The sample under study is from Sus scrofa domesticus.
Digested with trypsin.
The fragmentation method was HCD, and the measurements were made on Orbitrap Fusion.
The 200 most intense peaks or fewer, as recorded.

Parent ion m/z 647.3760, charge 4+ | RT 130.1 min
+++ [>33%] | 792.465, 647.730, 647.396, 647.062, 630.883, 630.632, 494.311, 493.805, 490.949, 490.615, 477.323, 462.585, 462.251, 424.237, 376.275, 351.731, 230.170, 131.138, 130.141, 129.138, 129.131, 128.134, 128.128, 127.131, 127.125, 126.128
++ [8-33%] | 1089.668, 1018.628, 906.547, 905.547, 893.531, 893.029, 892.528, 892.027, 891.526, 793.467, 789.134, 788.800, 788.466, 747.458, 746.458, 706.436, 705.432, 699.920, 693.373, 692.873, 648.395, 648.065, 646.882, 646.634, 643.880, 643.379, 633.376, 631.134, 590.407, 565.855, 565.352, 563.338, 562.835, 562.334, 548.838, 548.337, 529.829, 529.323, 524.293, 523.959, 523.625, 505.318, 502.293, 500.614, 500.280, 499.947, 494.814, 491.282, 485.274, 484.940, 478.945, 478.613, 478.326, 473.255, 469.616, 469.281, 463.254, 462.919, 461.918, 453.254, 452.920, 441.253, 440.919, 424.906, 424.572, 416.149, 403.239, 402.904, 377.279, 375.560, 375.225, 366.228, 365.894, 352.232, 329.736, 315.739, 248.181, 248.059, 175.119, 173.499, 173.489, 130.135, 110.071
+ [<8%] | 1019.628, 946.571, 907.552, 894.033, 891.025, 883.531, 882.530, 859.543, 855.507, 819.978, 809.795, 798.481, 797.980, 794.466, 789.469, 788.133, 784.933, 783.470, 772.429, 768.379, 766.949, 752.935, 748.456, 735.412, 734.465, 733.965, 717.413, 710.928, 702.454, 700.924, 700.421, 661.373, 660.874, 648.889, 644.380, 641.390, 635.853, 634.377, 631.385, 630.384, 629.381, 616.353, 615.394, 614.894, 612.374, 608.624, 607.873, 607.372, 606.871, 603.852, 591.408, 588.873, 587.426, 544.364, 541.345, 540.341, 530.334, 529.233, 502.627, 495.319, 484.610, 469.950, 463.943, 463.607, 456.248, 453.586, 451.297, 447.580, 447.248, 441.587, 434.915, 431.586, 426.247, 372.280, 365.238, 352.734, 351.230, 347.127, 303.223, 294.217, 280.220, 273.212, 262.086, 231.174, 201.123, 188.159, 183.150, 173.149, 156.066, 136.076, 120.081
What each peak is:
376.275  y1
477.323  y2
590.407  y3
705.432  y4
792.465  y5
905.547  y6
1018.628  y7
1089.668  y8
587.426  b1
294.217  b1²⁺
702.454  b2
351.731  b2²⁺
493.805  b6²⁺
562.334  b7²⁺
375.225  b7³⁺
635.853  b8²⁺
424.237  b8³⁺
692.873  b9²⁺
462.251  b9³⁺
499.947  b10³⁺
784.933  b11²⁺
523.625  b11³⁺
110.071  immonium H
230.170  cleaved tag
126.128  reporter
127.125  reporter
127.131  reporter
128.128  reporter
128.134  reporter
129.131  reporter
129.138  reporter
130.135  reporter
130.141  reporter
131.138  reporter
231.174  cleaved tag+i
352.232  b2²⁺+i
352.734  b2²⁺+2i
375.560  b7³⁺+i
377.279  y1+i
424.572  b8³⁺+i
424.906  b8³⁺+2i
462.585  b9³⁺+i
462.919  b9³⁺+2i
463.254  b9³⁺+3i
478.326  y2+i
494.311  b6²⁺+i
494.814  b6²⁺+2i
495.319  b6²⁺+3i
500.280  b10³⁺+i
500.614  b10³⁺+2i
523.959  b11³⁺+i
524.293  b11³⁺+2i
562.835  b7²⁺+i
563.338  b7²⁺+2i
591.408  y3+i
693.373  b9²⁺+i
706.436  y4+i
793.467  y5+i
794.466  y5+2i
906.547  y6+i
907.552  y6+2i
1019.628  y7+i
Best candidate: [TMT6plex]-K[TMT6plex]N[Deamidated]GGLGHM[Oxidation]NIALLSDLTK[TMT6plex] [0.99]
PTMs: a TMT 6/10/11-plex tag on the N-terminus, a TMT 6/10/11-plex tag on K1, deamidation on N2, oxidation on M8 and a TMT 6/10/11-plex tag on K18
Mass error: -2.7 ppm
Backbone bonds with an ion: 14 of 17
Order not fixed by the main ion series: G3-G6